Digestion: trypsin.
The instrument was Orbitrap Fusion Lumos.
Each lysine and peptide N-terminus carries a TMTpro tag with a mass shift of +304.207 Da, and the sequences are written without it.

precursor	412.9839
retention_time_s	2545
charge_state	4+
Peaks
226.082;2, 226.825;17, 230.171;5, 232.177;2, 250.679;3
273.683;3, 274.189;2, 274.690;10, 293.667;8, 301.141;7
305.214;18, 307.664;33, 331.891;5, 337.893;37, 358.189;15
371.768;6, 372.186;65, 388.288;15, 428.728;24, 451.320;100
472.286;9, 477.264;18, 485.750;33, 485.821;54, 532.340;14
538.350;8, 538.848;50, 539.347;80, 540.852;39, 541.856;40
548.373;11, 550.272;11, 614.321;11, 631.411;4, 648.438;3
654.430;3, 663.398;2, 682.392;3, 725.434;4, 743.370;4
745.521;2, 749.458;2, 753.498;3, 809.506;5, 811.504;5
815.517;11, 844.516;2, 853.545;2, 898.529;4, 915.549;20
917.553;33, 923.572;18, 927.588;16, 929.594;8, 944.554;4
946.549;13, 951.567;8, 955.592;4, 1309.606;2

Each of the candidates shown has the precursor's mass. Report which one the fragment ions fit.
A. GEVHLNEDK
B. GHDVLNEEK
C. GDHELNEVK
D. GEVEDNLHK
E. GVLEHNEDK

Answer: C
The counts of b and y ions that match are 1 for A, 3 for B, 9 for C, 2 for D and 1 for E.

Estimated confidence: 0.99
Ions assigned: 305.214 is tag ion, 307.664 is b3++, 372.186 is b4++, 428.728 is b5++, 451.320 is y1, 477.264 is b2, 485.750 is b6++, 550.272 is b7++, 614.321 is b3, 743.370 is b4